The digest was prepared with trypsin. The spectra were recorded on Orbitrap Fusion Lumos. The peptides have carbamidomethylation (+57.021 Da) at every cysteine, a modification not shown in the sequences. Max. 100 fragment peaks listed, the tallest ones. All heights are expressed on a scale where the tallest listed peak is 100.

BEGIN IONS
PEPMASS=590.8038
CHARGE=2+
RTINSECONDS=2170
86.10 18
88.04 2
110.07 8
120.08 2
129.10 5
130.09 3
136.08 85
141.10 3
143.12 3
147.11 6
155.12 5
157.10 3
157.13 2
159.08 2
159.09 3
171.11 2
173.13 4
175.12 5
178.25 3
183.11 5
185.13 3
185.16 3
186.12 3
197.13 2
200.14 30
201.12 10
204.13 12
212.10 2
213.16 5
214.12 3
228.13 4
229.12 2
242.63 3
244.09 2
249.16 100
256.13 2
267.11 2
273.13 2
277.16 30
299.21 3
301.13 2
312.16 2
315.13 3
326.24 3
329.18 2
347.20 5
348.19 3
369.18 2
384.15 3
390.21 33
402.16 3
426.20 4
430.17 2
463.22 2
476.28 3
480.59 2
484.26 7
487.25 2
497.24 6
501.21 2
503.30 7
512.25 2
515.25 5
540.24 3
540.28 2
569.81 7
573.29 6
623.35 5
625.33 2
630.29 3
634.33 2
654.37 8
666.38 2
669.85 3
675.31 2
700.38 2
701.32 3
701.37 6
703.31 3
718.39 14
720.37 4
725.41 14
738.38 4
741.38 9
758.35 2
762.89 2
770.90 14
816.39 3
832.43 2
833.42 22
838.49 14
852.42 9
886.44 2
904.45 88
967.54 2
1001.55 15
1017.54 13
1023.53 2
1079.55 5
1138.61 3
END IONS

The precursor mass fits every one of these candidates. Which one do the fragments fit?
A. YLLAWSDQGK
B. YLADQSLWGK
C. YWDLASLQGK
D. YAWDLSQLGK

Answer B: YLADQSLWGK. Matched b and y fragment ions: 5 for A, 11 for B, 3 for C and 3 for D.

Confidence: 99%
What each peak is:
y1: 147.11
y2: 204.13
y3: 390.21
y4: 503.30
y6: 718.39
y7: 833.42
y8: 904.45
y9: 1017.54
b2: 277.16
b3: 348.19
b4: 463.22
y1-H2O: 129.10
y1-NH3: 130.09
y2-H2O: 186.12
y6-H2O: 700.38
y6-NH3: 701.37
y7-NH3: 816.39
y8-H2O: 886.44
a2: 249.16
int. LA-CO: 157.13
int. SL-CO: 173.13
int. SL-H2O: 183.11
int. LA: 185.13
int. SL: 201.12
int. DQ: 244.09
int. ADQ: 315.13
int. QSL: 329.18
int. ADQS: 402.16
imm. L/I: 86.10
imm. D: 88.04
imm. Y: 136.08
imm. W: 159.09